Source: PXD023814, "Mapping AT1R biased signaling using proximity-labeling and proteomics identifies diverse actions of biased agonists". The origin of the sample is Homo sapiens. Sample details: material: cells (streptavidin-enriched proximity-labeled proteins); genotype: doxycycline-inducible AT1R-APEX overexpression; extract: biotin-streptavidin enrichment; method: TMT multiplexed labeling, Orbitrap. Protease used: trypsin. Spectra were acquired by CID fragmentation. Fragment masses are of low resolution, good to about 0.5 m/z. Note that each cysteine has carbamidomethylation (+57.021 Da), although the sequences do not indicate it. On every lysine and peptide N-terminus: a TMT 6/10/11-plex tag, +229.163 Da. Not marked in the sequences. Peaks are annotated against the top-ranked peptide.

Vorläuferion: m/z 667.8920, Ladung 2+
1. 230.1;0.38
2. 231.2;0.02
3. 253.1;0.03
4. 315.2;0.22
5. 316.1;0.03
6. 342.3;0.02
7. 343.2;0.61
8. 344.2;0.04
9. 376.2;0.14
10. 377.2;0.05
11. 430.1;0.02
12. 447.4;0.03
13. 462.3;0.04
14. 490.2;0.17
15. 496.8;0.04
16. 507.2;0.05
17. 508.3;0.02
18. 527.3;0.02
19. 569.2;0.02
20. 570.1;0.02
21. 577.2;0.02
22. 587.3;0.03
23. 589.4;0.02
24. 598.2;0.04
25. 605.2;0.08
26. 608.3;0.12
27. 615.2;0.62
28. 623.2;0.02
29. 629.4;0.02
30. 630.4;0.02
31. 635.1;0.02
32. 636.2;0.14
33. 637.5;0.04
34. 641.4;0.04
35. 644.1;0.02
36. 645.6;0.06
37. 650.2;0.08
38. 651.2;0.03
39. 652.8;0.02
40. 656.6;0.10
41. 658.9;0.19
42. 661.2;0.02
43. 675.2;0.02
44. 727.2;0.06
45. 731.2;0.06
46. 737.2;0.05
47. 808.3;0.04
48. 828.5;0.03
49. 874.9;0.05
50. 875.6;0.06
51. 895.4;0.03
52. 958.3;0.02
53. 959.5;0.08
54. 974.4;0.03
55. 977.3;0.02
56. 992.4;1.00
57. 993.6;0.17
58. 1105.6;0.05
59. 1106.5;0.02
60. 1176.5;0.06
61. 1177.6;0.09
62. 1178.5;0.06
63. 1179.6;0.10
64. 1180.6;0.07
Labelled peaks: 315.2 [a1] | 343.2 [b1] | 376.2 [y1] | 377.2 [y1 isotope] | 490.2 [y2-NH3] | 496.8 [y7++] | 507.2 [y2] | 508.3 [y2 isotope] | 527.3 [b3] | 598.2 [b4] | 608.3 [y3] | 658.9 [precursor-H2O++] | 727.2 [b5] | 737.2 [y4] | 808.3 [y5] | 828.5 [b6] | 895.4 [y6] | 959.5 [b7] | 974.4 [y7-H2O] | 992.4 [y7] | 993.6 [y7 isotope]
Shortlist:
- LPSAETMK, probability 99%
Modified residues: only the fixed ones | Formula: C53[13C]8H105N11[15N]2O17S | Share of listed intensity explained: 53% | Backbone bonds with an ion: 7 of 7 | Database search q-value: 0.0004 | Source protein: Transmembrane protein 94 (TMEM94, Q12767) | Residues: 658-665 | Species: Homo sapiens | Neutral mass: 1333.769 Da | Stretches of unproven order: none